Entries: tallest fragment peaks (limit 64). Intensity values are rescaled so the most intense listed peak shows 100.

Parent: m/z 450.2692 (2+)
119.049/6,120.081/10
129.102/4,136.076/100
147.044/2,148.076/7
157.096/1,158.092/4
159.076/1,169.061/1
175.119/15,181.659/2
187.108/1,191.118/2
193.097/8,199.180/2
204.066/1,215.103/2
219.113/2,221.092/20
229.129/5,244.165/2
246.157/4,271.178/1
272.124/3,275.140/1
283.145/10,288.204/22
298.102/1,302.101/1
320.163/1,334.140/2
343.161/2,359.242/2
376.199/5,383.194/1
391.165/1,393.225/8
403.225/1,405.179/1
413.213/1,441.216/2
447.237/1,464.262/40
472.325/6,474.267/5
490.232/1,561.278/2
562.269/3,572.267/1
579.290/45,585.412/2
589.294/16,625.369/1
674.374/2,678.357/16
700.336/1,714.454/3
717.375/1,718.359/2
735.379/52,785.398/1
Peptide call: ANEILLAR
Certainty: fairly confident, 90%
PTMs: none
Precursor mass error: +0.3 ppm
Intensity explained: 9%
Bond coverage: 6 of 7
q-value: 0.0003
Observed mass: 898.524 Da
Order not fixed by the main ion series: A1-N2
Annotated peaks:
119.049/6 ?,120.081/10 ?
129.102/4 ?,136.076/100 ?
147.044/2 ?,148.076/7 ?
157.096/1 ?,158.092/4 a_2
159.076/1 ?,169.061/1 b_2-NH3
175.119/15 y_1,181.659/2 ?
187.108/1 ?,191.118/2 ?
193.097/8 ?,199.180/2 ?
204.066/1 ?,215.103/2 ?
219.113/2 ?,221.092/20 ?
229.129/5 y_2-NH3,244.165/2 ?
246.157/4 y_2,271.178/1 ?
272.124/3 ?,275.140/1 ?
283.145/10 ?,288.204/22 ?
298.102/1 b_3-NH3,302.101/1 ?
320.163/1 ?,334.140/2 ?
343.161/2 ?,359.242/2 y_3
376.199/5 ?,383.194/1 ?
391.165/1 ?,393.225/8 ?
403.225/1 ?,405.179/1 ?
413.213/1 ?,441.216/2 ?
447.237/1 ?,464.262/40 ?
472.325/6 y_4,474.267/5 ?
490.232/1 ?,561.278/2 ?
562.269/3 ?,572.267/1 ?
579.290/45 ?,585.412/2 y_5
589.294/16 ?,625.369/1 ?
674.374/2 ?,678.357/16 ?
700.336/1 ?,714.454/3 y_6
717.375/1 ?,718.359/2 ?
735.379/52 ?,785.398/1 ?
Likely co-fragmented peptide: YGVDAFAR/2 at m/z 449.73, with b_2 221.092, b_3 320.163, y_3 393.225, y_4 464.262, y_5 579.290, y_6 678.357, y_7 735.379

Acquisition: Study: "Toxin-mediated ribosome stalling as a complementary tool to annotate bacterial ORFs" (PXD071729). The sample was prepared from Mycobacterium tuberculosis H37Rv. Proteins were cut into peptides with trypsin. Instrument of acquisition: Orbitrap Eclipse.